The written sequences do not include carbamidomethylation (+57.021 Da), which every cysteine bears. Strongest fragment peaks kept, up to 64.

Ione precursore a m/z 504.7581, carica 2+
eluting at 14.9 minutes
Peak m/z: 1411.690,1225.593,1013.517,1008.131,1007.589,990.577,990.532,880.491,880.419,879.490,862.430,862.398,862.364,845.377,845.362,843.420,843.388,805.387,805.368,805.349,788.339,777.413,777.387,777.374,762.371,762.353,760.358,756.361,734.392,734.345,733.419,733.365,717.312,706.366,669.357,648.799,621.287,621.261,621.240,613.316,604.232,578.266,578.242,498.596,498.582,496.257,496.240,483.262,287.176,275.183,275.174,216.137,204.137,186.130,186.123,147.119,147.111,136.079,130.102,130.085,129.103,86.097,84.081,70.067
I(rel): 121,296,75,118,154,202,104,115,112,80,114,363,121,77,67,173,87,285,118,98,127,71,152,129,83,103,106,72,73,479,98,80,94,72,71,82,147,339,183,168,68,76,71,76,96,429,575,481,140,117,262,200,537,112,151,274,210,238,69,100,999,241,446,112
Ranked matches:
#1 KSGADFQAGK, 99%
PTMs: none | Elemental formula: C43H69N13O15 | Monoisotopic mass: 1007.5036 Da | Precursor mass error: -1.9 ppm | Matched intensity: 43% | Bond coverage: 5 of 9 | Order not fixed by the main ion series: G3-Q7
Fragment matches: 84.081 K-NH3 immonium; 129.103 y1-H2O+; 130.085 y1-NH3+; 147.111 y1+; 186.123 y2-H2O+; 204.137 y2+; 216.137 b2+; 275.174 y3+; 496.240 precursor-NH3++; 717.312 b7-NH3+; 734.345 b7+; 777.387 a8+; 805.387 b8+; 845.377 b9-NH3+; 862.398 b9+; 880.419 y9+

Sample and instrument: Organism(s): Streptomyces globisporus. Sample conditions: material: mycelium; setting: rhizosphere isolate of wild medicinal plants; medium: ISP-4 broth; time: 3 days growth; extract: intracellular proteins, tryptic digest. Digestion enzyme: trypsin. The instrument used was TripleTOF 5600.